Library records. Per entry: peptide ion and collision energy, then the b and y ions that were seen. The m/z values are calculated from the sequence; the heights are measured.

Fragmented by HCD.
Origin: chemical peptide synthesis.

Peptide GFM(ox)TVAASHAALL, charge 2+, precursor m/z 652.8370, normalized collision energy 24
pic 132.102 intensité 11 "y(1)"
pic 205.097 intensité 8 "b(2)"
pic 245.186 intensité 52 "y(2)"
pic 316.223 intensité 2 "y(3)"
pic 352.133 intensité 20 "b(3)"
pic 387.260 intensité 2 "y(4)"
pic 453.180 intensité 17 "b(4)"
pic 459.711 intensité 5 "b(9)²⁺"
pic 495.229 intensité 19 "b(10)²⁺"
pic 524.319 intensité 5 "y(5)"
pic 530.748 intensité 35 "b(11)²⁺"
pic 550.792 intensité 19 "y(11)²⁺"
pic 552.249 intensité 23 "b(5)"
pic 587.290 intensité 28 "b(12)²⁺"
pic 611.351 intensité 16 "y(6)"
pic 623.286 intensité 8 "b(6)"
pic 682.388 intensité 27 "y(7)"
pic 694.323 intensité 4 "b(7)"
pic 753.425 intensité 100 "y(8)"
pic 781.355 intensité 2 "b(8)"
pic 852.494 intensité 19 "y(9)"
pic 918.414 intensité 2 "b(9)"
pic 953.541 intensité 32 "y(10)"
pic 989.451 intensité 6 "b(10)"
pic 1060.488 intensité 76 "b(11)"
pic 1100.577 intensité 6 "y(11)"
pic 1173.572 intensité 16 "b(12)"

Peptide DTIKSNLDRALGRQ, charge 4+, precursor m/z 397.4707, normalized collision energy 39
pic 147.076 intensité 20 "y(1)"
pic 217.082 intensité 12 "b(2)"
pic 303.178 intensité 3 "y(2)"
pic 310.182 intensité 2 "y(8)³⁺"
pic 330.172 intensité 2 "b(6)²⁺"
pic 350.714 intensité 47 "y(6)²⁺"
pic 360.199 intensité 37 "y(3)"
pic 408.228 intensité 35 "y(7)²⁺"
pic 419.906 intensité 1 "y(11)³⁺"
pic 458.261 intensité 6 "b(4)"
pic 464.770 intensité 20 "y(8)²⁺"
pic 473.283 intensité 17 "y(4)"
pic 521.791 intensité 11 "y(9)²⁺"
pic 544.320 intensité 25 "y(5)"
pic 565.307 intensité 100 "y(10)²⁺"
pic 629.355 intensité 32 "y(11)²⁺"
pic 700.421 intensité 1 "y(6)"

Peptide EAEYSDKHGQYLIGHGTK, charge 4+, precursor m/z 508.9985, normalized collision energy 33
pic 147.113 intensité 19 "y(1)"
pic 201.087 intensité 22 "b(2)"
pic 221.624 intensité 18 "y(4)²⁺"
pic 248.160 intensité 6 "y(2)"
pic 250.135 intensité 11 "y(5)²⁺"
pic 305.182 intensité 40 "y(3)"
pic 306.677 intensité 9 "y(6)²⁺"
pic 330.130 intensité 2 "b(3)"
pic 363.219 intensité 2 "y(7)²⁺"
pic 442.241 intensité 26 "y(4)"
pic 444.751 intensité 6 "y(8)²⁺"
pic 446.914 intensité 7 "y(12)³⁺"
pic 485.256 intensité 2 "y(13)³⁺"
pic 499.262 intensité 100 "y(5)"
pic 514.267 intensité 39 "y(14)³⁺"
pic 537.291 intensité 4 "y(10)²⁺"
pic 568.622 intensité 23 "y(15)³⁺"
pic 605.820 intensité 24 "y(11)²⁺"
pic 612.346 intensité 78 "y(6)"
pic 669.867 intensité 9 "y(12)²⁺"
pic 725.430 intensité 28 "y(7)"
pic 727.381 intensité 16 "y(13)²⁺"
pic 770.897 intensité 31 "y(14)²⁺"
pic 852.429 intensité 3 "y(15)²⁺"
pic 888.494 intensité 19 "y(8)"
pic 1073.574 intensité 9 "y(10)"

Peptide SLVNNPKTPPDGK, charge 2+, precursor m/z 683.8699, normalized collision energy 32
pic 147.113 intensité 14 "y(1)"
pic 201.123 intensité 61 "b(2)"
pic 204.134 intensité 42 "y(2)"
pic 300.192 intensité 15 "b(3)"
pic 319.161 intensité 6 "y(3)"
pic 414.235 intensité 5 "b(4)"
pic 416.214 intensité 18 "y(4)"
pic 420.235 intensité 5 "y(8)²⁺"
pic 477.256 intensité 5 "y(9)²⁺"
pic 513.267 intensité 100 "y(5)"
pic 528.278 intensité 16 "b(5)"
pic 534.278 intensité 18 "y(10)²⁺"
pic 583.812 intensité 24 "y(11)²⁺"
pic 614.314 intensité 24 "y(6)"
pic 742.409 intensité 4 "y(7)"
pic 839.462 intensité 50 "y(8)"
pic 854.473 intensité 31 "b(8)"
pic 953.505 intensité 10 "y(9)"
pic 1067.548 intensité 21 "y(10)"
pic 1163.605 intensité 15 "b(11)"
pic 1166.616 intensité 11 "y(11)"

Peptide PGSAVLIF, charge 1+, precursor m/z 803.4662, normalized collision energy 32
pic 155.081 intensité 4 "b(2)"
pic 242.114 intensité 24 "b(3)"
pic 279.170 intensité 4 "y(2)"
pic 313.151 intensité 90 "b(4)"
pic 412.219 intensité 100 "b(5)"
pic 525.303 intensité 92 "b(6)"
pic 638.387 intensité 16 "b(7)"

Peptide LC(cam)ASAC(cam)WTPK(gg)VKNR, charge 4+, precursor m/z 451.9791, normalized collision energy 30
pic 175.119 intensité 6 "y(1)"
pic 274.122 intensité 7 "b(2)"
pic 289.162 intensité 3 "y(2)"
pic 345.159 intensité 5 "b(3)"
pic 379.735 intensité 4 "y(5)²⁺"
pic 417.257 intensité 7 "y(3)"
pic 428.262 intensité 100 "y(6)²⁺"
pic 432.191 intensité 5 "b(4)"
pic 434.896 intensité 1 "y(9)³⁺"
pic 478.785 intensité 30 "y(7)²⁺"
pic 503.228 intensité 5 "b(5)"
pic 516.325 intensité 8 "y(4)"
pic 571.825 intensité 11 "y(8)²⁺"
pic 651.840 intensité 3 "y(9)²⁺"
pic 663.259 intensité 3 "b(6)"
pic 687.359 intensité 3 "y(10)²⁺"
pic 730.875 intensité 2 "y(11)²⁺"
pic 758.463 intensité 5 "y(5)"
pic 855.516 intensité 14 "y(6)"
pic 956.564 intensité 2 "y(7)"

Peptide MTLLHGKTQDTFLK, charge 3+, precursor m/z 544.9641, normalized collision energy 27
pic 147.113 intensité 14 "y(1)"
pic 233.095 intensité 23 "b(2)"
pic 260.197 intensité 3 "y(2)"
pic 346.180 intensité 11 "b(3)"
pic 508.313 intensité 11 "y(4)"
pic 519.285 intensité 20 "y(9)²⁺"
pic 587.814 intensité 94 "y(10)²⁺"
pic 644.356 intensité 51 "y(11)²⁺"
pic 687.348 intensité 9 "b(12)²⁺"
pic 700.898 intensité 77 "y(12)²⁺"
pic 751.422 intensité 100 "y(13)²⁺"
pic 852.446 intensité 11 "y(7)"
pic 1037.563 intensité 11 "y(9)"

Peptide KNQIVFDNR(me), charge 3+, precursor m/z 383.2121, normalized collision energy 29
pic 189.135 intensité 33 "y(1)"
pic 243.145 intensité 6 "b(2)"
pic 283.140 intensité 2 "y(4)²⁺"
pic 303.178 intensité 68 "y(2)"
pic 371.204 intensité 27 "b(3)"
pic 418.204 intensité 39 "y(3)"
pic 453.246 intensité 2 "y(7)²⁺"
pic 484.288 intensité 37 "b(4)"
pic 565.273 intensité 100 "y(4)"
pic 583.356 intensité 6 "b(5)"
pic 664.341 intensité 14 "y(5)"

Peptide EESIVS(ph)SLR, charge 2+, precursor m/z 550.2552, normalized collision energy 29
pic 175.119 intensité 26 "y(1)"
pic 259.092 intensité 29 "b(2)"
pic 288.203 intensité 22 "y(2)"
pic 346.124 intensité 18 "b(3)"
pic 542.233 intensité 39 "y(4)"
pic 641.302 intensité 100 "y(5)"
pic 754.386 intensité 13 "y(6)"
pic 841.418 intensité 44 "y(7)"